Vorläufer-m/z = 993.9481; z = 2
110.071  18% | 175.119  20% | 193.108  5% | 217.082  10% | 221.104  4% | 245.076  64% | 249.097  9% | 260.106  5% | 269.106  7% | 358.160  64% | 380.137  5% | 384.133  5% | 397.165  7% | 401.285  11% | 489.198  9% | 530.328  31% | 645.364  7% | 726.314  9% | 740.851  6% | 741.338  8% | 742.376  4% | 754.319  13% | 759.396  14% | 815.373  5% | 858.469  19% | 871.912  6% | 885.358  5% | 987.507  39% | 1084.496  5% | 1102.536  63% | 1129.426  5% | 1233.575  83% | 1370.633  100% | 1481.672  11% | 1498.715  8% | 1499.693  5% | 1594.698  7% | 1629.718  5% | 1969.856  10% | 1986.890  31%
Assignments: [(175.119, "y1"), (401.285, "y3"), (530.328, "y4"), (759.396, "y6"), (858.469, "y7"), (987.507, "y8"), (1102.536, "y9"), (1233.575, "y10"), (1370.633, "y11"), (1629.718, "y13"), (815.373, "y13²⁺"), (871.912, "y14²⁺"), (245.076, "b2"), (358.160, "b3"), (489.198, "b4"), (754.319, "b6"), (885.358, "b7"), (1129.426, "b9"), (742.376, "y6-NH3"), (1481.672, "y12-NH3"), (740.851, "y12-H2O²⁺"), (741.338, "y12-NH3²⁺"), (217.082, "a2"), (1986.890, "p"), (260.106, "internal MQ"), (269.106, "internal HM"), (384.133, "internal HMD"), (397.165, "internal MQH"), (110.071, "imm. H")]
Peptide: DELMQHMDEVNDELIR, firm, 99%
Mods: none
Formula: C81H131N23O31S2
Precursor error: -0.3 ppm
Bonds covered: 12 of 15
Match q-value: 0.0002
Neutral mass: 1985.882 Da
Order not shown by the fragments: D1-E2, N11-D12

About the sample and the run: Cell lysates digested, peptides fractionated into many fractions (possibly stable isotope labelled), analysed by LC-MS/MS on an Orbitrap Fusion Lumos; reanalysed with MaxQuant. Sample conditions: material: cells. Peptides were produced with trypsin as the protease. What were the spectra measured on? Orbitrap Fusion Lumos.